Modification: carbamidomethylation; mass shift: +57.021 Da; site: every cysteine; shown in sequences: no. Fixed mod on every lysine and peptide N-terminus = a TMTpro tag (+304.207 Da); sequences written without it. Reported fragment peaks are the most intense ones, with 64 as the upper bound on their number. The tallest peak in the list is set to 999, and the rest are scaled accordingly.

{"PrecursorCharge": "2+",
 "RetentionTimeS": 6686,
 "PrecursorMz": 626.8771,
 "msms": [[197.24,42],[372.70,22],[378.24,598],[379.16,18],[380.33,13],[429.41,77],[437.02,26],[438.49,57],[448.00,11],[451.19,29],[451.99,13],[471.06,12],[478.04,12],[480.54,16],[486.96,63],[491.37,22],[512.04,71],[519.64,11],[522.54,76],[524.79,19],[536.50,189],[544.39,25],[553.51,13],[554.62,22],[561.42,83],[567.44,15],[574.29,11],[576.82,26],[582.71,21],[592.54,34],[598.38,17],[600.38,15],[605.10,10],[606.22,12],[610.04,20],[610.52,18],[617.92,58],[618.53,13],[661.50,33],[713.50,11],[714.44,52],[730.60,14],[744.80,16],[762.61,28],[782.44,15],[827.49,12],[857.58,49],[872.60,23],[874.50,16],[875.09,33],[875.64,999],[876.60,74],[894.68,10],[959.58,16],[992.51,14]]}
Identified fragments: 378.24 y3, 491.37 y4, 592.54 y5, 661.50 b4, 762.61 b5, 875.64 b6, 544.39 b3-H2O, 857.58 b6-H2O, 617.92 parent-H2O²⁺, 379.16 y3 M+1, 876.60 b6 M+1
Best match: ASVVTLPVY
Estimated confidence: 60%

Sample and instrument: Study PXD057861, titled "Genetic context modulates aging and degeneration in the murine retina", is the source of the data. Sample organism: Mus musculus. Sample details: material: retina; mixed conditions: nine mouse strains at 4, 12 and 18 months, both sexes, plus pooled carrier channel. Digest: trypsin. The measurements used Orbitrap Eclipse as the mass spectrometer and CID for fragmentation. Fragment masses are of low resolution, good to about 0.5 m/z.